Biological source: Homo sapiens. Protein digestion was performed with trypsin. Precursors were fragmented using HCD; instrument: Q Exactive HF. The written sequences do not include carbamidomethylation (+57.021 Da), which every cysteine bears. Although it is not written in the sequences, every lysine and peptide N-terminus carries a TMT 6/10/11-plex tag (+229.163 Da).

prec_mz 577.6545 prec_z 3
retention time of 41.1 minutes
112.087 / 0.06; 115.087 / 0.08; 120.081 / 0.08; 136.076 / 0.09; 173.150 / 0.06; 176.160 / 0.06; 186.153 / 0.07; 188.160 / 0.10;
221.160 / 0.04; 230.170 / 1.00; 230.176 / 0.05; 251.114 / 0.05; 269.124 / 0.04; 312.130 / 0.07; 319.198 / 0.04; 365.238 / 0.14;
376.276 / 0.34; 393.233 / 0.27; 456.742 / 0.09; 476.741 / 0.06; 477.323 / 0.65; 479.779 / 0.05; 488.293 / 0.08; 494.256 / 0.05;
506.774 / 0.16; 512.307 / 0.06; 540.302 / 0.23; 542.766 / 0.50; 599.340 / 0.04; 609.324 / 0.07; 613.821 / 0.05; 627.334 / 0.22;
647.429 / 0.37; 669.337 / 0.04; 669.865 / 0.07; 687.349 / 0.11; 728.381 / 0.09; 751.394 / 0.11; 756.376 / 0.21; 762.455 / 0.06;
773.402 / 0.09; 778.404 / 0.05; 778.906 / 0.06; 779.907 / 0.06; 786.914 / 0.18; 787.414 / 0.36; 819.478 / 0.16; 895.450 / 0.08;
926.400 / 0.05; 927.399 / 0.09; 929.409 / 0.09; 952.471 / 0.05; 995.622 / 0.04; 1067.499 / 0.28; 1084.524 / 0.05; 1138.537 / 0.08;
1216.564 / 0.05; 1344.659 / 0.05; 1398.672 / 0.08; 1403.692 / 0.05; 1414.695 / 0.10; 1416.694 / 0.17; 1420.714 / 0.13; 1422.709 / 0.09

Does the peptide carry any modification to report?
The answer is no.

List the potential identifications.
YFSERGDAVTK, probability 99%

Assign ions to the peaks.
112.087 imm. R-NH3, 120.081 imm. F, 136.076 imm. Y, 230.170 tag ion, 365.238 a1, 376.276 y1, 393.233 b1, 456.742 b5^2, 476.741 b6-NH3^2, 477.323 y2, 479.779 y7-NH3^2, 488.293 y7^2, 512.307 a2, 540.302 b2, 542.766 b7^2, 599.340 a3, 609.324 b3-H2O, 627.334 b3, 647.429 y4, 669.337 b10-H2O^2, 669.865 y10^2, 728.381 a4, 756.376 b4, 762.455 y5, 819.478 y6, 895.450 b5-NH3, 952.471 b6-NH3, 1067.499 b7-NH3, 1084.524 b7, 1138.537 b8-NH3

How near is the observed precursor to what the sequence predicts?
m/z (calc) = 577.6541; error = +0.7 ppm.

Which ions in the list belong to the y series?
y1, y2, y4, y5, y6, y7 and y10.

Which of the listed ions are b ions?
b1, b2, b3, b4, b5 and b7.

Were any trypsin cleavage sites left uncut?
Total missed: 1 (after R5).